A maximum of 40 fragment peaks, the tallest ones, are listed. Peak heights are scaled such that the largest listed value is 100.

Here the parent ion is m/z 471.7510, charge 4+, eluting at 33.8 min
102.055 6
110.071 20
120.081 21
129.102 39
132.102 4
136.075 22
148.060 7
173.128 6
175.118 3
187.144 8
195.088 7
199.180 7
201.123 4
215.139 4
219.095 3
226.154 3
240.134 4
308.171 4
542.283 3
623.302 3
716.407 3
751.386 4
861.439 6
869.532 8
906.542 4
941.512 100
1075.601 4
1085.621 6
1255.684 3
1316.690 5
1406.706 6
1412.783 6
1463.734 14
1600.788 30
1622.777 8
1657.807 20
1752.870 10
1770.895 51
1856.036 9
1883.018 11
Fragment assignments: y1 148.06 | y2 219.10 | y5 623.30 | y6 751.39 | y12 1406.71 | y13 1463.73 | y14 1600.79 | y15 1657.81 | y16 1770.90 | y7-H2O 861.44 | y16-H2O 1752.87 | a2 199.18 | internal LT-CO 187.14 | internal GH 195.09 | internal LT 215.14 | internal LGH 308.17 | E immonium 102.06 | H immonium 110.07 | F immonium 120.08
Candidate peptides:
* ILGHGPLTSEQKEKFAE - firm
PTMs: none
Elemental formula: C84H134N22O27
Calculated monoisotopic mass: 1882.9789 Da
Precursor mass error: -2.1 ppm
Intensity explained: 48%
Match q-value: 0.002
Species: Mus musculus
Measured neutral mass: 1882.975 Da
Stretches of unproven order: P6-Q11, E13-F15

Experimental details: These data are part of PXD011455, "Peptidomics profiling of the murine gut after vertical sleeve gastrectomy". Species sampled: Mus musculus. The sample: extract: 80% acetonitrile supernatant, HLB solid phase extraction, reduced and alkylated peptides. No protease was used to prepare these peptides. These spectra were measured on Q Exactive.